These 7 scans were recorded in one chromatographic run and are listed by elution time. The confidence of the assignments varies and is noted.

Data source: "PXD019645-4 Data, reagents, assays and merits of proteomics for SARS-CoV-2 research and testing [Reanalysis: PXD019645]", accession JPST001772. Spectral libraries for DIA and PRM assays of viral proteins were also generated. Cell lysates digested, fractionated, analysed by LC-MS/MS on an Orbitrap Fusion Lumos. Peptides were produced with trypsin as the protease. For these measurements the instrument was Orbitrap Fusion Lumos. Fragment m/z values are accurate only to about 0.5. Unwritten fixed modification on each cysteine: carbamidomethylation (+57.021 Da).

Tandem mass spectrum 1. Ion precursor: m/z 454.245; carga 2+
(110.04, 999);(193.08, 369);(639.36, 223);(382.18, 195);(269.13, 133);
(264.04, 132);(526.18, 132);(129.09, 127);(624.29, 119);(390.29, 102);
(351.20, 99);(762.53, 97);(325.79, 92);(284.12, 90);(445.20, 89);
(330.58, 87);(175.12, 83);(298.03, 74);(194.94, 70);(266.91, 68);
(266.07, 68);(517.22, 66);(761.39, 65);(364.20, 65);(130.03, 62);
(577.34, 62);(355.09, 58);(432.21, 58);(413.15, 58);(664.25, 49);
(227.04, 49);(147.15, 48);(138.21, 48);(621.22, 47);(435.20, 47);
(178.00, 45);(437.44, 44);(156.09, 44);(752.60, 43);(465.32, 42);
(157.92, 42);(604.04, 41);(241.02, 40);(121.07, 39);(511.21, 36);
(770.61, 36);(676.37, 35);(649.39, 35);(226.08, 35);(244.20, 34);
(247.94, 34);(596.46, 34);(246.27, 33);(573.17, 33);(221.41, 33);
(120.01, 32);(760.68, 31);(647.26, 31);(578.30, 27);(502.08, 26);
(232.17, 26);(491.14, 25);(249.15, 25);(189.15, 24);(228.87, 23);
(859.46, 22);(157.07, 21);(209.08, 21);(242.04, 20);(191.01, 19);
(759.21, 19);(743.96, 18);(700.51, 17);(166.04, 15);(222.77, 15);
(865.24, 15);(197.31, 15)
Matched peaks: 147.15 -> y1 +K; 284.12 -> y2 +H; 413.15 -> y3 +E; 526.18 -> y4 +I; 264.04 -> y4²⁺; 639.36 -> y5 +I; 269.13 -> b2 +HM; 382.18 -> b3 +I; 624.29 -> b5 +IE; 761.39 -> b6 +H; 129.09 -> y1-H2O; 364.20 -> b3-H2O; 241.02 -> a2; 445.20 -> prec-H2O²⁺
Top candidate: HMIIEHK
ID confidence: 0.50
Competing matches: HMLLEHK (0.50)
The sequence fits with Ile and with Leu.

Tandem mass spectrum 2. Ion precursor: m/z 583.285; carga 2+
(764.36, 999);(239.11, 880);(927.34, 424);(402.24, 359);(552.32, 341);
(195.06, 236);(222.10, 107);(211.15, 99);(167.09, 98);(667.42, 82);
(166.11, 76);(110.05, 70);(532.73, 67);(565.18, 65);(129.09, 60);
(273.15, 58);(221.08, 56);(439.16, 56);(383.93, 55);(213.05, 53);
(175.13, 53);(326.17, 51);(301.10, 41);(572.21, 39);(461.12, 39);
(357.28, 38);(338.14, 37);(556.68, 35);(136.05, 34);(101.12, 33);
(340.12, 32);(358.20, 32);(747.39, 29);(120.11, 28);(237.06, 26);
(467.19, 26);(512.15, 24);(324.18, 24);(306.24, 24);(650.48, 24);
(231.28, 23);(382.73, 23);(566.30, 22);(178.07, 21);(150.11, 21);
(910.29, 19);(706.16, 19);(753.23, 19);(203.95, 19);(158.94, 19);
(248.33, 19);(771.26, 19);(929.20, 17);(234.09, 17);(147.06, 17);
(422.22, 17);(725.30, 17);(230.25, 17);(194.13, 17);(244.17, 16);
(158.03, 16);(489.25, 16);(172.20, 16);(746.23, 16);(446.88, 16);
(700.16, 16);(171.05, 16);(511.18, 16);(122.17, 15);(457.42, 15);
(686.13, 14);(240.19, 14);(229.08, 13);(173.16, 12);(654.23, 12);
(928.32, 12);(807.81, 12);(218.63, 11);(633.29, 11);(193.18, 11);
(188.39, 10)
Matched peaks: 175.13 -> y1 +R; 439.16 -> y3 +YT; 552.32 -> y4 +I; 667.42 -> y5 +D; 764.36 -> y6 +P; 382.73 -> y6²⁺; 927.34 -> y7 +Y; 532.73 -> y8²⁺ +H; 239.11 -> b2 +TH; 402.24 -> b3 +Y; 747.39 -> y6-NH3; 221.08 -> b2-H2O; 222.10 -> b2-NH3; 211.15 -> a2; 110.05 -> H immonium; 136.05 -> Y immonium; 928.32 -> y7 13C
Top candidate: THYPDIYTR
ID confidence: 0.99

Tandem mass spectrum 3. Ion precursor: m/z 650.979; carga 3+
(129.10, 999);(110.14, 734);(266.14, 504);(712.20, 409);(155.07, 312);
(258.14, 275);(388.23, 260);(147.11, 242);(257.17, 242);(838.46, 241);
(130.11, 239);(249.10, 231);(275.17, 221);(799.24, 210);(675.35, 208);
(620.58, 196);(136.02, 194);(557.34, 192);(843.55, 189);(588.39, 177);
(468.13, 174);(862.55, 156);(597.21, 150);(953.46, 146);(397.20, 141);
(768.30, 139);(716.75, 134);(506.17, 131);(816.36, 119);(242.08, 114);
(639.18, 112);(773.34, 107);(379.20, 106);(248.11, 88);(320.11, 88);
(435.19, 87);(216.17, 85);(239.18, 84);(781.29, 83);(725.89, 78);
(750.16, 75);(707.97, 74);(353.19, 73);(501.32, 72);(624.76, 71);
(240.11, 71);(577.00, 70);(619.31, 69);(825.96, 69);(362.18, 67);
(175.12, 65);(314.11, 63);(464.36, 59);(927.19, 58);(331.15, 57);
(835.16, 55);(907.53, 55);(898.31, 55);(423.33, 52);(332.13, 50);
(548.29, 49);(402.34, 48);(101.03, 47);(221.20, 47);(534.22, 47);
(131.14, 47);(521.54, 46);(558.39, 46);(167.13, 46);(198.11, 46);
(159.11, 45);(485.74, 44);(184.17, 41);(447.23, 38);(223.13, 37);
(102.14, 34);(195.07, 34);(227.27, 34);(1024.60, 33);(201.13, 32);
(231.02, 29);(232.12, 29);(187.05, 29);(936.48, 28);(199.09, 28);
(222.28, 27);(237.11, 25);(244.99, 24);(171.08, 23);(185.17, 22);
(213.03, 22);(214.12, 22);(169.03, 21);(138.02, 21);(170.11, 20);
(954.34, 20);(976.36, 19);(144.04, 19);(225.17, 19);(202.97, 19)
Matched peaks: 147.11 -> y1 +K; 275.17 -> y2 +Q; 388.23 -> y3 +L; 501.32 -> y4 +I; 588.39 -> y5 +S; 675.35 -> y6 +S; 838.46 -> y7 +Y; 953.46 -> y8 +D; 1024.60 -> y9 +A; 577.00 -> y10²⁺ +K; 620.58 -> y11²⁺ +S; 843.55 -> y15²⁺; 907.53 -> y16²⁺ +Q; 266.14 -> b2 +HQ; 397.20 -> b3 +M; 468.13 -> b4 +A; 597.21 -> b5 +E; 712.20 -> b6 +D; 799.24 -> b7 +S; 464.36 -> b8²⁺ +K; 557.34 -> b10²⁺ +AD; 639.18 -> b11²⁺ +Y; 725.89 -> b13²⁺ +SS; 129.10 -> y1-H2O; 257.17 -> y2-H2O; 258.14 -> y2-NH3; 248.11 -> b2-H2O; 249.10 -> b2-NH3; 781.29 -> b7-H2O; 716.75 -> b13-H2O²⁺; 773.34 -> b14-H2O²⁺; 110.14 -> H immonium; 136.02 -> Y immonium; 954.34 -> y8 13C
Top candidate: HQMAEDSKADYSSILQK
ID confidence: 0.99

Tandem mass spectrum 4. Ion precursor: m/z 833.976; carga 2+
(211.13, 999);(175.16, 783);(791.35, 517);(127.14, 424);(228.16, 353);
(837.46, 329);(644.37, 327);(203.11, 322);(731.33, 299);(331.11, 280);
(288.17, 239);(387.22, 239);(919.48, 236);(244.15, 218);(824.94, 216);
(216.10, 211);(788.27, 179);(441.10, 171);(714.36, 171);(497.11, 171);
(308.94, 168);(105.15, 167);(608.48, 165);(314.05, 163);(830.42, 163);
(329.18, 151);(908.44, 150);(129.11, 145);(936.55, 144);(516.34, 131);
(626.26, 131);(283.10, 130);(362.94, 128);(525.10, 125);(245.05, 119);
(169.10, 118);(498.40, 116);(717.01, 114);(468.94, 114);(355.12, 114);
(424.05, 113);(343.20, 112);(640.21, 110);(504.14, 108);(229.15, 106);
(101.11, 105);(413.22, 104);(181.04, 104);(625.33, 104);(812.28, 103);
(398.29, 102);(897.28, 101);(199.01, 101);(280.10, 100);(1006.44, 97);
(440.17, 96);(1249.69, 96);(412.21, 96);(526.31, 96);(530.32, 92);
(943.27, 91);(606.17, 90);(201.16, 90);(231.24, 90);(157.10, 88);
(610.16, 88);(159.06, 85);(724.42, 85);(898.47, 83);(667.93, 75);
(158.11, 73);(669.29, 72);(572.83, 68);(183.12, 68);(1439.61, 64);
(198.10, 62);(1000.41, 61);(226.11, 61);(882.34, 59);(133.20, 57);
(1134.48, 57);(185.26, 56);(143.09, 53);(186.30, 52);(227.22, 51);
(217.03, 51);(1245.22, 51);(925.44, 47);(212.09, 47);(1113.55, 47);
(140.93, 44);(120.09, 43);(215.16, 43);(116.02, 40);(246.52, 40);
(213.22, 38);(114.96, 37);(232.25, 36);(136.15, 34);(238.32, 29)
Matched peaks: 175.16 -> y1 +R; 731.33 -> y6; 830.42 -> y7 +V; 1113.55 -> y10 +AVL; 228.16 -> b2 +AR; 625.33 -> b7; 724.42 -> b8 +V; 837.46 -> b9 +L; 936.55 -> b10 +V; 468.94 -> b10²⁺; 157.10 -> y1-H2O; 343.20 -> y3-H2O; 714.36 -> y6-NH3; 925.44 -> y8-H2O; 211.13 -> b2-NH3; 919.48 -> b10-NH3; 824.94 -> prec-H2O²⁺
Top candidate: ARPASAAVLVPLCSVR
ID confidence: 0.90

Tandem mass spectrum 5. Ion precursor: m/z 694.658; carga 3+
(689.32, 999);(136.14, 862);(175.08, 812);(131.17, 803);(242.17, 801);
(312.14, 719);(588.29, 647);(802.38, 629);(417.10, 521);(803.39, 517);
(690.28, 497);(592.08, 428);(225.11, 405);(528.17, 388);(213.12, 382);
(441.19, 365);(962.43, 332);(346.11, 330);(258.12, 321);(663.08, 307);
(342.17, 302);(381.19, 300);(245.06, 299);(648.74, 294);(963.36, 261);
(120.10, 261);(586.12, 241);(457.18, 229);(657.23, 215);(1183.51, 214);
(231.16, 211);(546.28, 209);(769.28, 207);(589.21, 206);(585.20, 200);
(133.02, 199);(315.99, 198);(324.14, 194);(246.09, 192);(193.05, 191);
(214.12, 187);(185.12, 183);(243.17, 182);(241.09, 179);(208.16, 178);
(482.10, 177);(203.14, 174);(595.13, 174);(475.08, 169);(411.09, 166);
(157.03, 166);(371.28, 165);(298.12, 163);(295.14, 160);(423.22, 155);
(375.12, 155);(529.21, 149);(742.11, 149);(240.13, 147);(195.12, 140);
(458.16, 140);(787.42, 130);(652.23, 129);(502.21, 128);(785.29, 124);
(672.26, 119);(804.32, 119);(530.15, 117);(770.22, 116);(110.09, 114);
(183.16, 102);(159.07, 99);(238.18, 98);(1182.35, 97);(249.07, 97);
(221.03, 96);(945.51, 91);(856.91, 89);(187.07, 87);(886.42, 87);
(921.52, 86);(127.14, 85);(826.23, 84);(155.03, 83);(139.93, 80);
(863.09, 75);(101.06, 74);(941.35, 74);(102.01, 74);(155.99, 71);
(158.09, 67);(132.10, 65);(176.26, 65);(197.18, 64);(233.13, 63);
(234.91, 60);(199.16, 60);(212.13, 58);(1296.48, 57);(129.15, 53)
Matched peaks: 175.08 -> y1 +R; 312.14 -> y2 +H; 441.19 -> y3 +E; 588.29 -> y4 +F; 689.32 -> y5 +T; 802.38 -> y6 +L; 962.43 -> y7 +C; 592.08 -> y9²⁺ +GY; 648.74 -> y10²⁺ +I; 657.23 -> y16³⁺; 242.17 -> b2 +IQ; 371.28 -> b3 +E; 787.42 -> b7; 423.22 -> y3-H2O; 672.26 -> y5-NH3; 225.11 -> b2-NH3; 769.28 -> b7-H2O; 295.14 -> y2-NH3 or y4²⁺; 110.09 -> H immonium; 120.10 -> F immonium; 136.14 -> Y immonium; 589.21 -> y4 13C; 690.28 -> y5 13C; 770.22 -> b7-H2O 13C; 963.36 -> y7 13C
Top candidate: IQETEDAIGYCLTFEHR
ID confidence: 0.99

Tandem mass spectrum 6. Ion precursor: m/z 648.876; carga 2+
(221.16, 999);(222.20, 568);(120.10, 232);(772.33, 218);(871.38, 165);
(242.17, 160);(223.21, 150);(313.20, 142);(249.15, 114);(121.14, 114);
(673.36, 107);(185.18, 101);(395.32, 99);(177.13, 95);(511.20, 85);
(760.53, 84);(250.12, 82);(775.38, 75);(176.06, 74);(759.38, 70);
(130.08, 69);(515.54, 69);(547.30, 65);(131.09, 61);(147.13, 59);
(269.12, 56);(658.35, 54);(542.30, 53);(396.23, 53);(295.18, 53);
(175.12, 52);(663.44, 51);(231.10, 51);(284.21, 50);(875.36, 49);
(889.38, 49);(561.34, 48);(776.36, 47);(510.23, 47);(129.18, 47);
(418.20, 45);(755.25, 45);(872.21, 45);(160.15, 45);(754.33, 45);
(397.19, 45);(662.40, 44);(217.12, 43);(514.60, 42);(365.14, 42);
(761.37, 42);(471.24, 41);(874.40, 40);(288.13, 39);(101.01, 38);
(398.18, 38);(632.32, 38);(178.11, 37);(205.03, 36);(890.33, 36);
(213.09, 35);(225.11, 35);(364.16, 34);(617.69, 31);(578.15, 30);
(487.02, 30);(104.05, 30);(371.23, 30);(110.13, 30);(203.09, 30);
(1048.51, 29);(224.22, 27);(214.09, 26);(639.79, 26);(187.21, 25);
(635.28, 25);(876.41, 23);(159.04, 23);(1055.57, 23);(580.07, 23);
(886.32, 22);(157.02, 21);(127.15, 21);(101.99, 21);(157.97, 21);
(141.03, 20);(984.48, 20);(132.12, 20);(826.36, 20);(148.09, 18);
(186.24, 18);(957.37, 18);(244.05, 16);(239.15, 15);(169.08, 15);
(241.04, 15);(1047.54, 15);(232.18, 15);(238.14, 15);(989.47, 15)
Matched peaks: 175.12 -> y1 +R; 471.24 -> y4 +AQP; 542.30 -> y5 +A; 673.36 -> y6 +M; 772.33 -> y7 +V; 871.38 -> y8 +V; 984.48 -> y9 +L; 1055.57 -> y10 +A; 242.17 -> b2 +LQ; 313.20 -> b3 +A; 225.11 -> b2-NH3; 295.18 -> b3-H2O; 104.05 -> M immonium; 872.21 -> y8 13C
Top candidate: LQALVVMAAQPR
ID confidence: 0.90

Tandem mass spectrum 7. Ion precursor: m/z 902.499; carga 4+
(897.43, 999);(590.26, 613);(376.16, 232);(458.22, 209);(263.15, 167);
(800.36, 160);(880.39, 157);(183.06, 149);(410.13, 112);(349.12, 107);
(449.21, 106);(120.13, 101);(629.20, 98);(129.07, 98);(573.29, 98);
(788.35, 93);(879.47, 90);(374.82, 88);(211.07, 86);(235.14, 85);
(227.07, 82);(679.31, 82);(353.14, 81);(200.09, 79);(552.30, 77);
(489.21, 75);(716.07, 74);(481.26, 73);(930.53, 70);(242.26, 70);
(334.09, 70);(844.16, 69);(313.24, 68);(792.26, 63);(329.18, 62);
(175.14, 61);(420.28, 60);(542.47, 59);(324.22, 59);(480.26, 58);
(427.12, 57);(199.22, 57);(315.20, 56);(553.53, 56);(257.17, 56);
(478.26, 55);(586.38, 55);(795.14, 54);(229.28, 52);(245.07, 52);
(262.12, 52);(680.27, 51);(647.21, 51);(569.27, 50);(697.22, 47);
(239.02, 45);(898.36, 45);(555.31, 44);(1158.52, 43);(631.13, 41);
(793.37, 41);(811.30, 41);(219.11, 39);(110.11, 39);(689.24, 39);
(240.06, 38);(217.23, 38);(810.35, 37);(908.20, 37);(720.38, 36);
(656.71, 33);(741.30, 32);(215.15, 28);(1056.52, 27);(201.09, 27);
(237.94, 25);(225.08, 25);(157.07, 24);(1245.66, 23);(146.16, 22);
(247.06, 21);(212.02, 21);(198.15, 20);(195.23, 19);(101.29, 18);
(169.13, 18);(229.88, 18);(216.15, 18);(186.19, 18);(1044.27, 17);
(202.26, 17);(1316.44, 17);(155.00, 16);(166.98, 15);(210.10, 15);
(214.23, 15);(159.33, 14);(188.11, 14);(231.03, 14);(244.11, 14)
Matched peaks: 175.14 -> y1 +R; 458.22 -> y4 +AVI; 573.29 -> y5 +D; 720.38 -> y6 +F; 930.53 -> y8 +PL; 788.35 -> y13²⁺; 257.17 -> b2 +QQ; 129.07 -> b2²⁺; 427.12 -> b4 +LG; 569.27 -> b6 +AA; 697.22 -> b7 +Q; 349.12 -> b7²⁺; 810.35 -> b8 +I; 157.07 -> y1-H2O; 555.31 -> y5-H2O; 353.14 -> b3-NH3; 410.13 -> b4-NH3; 480.26 -> b5-H2O; 481.26 -> b5-NH3; 552.30 -> b6-NH3; 679.31 -> b7-H2O; 110.11 -> H immonium; 120.13 -> F immonium
Top candidate: QQLGAAQILQSDLLPILTQHHQDKPLFDAVIR
ID confidence: 0.90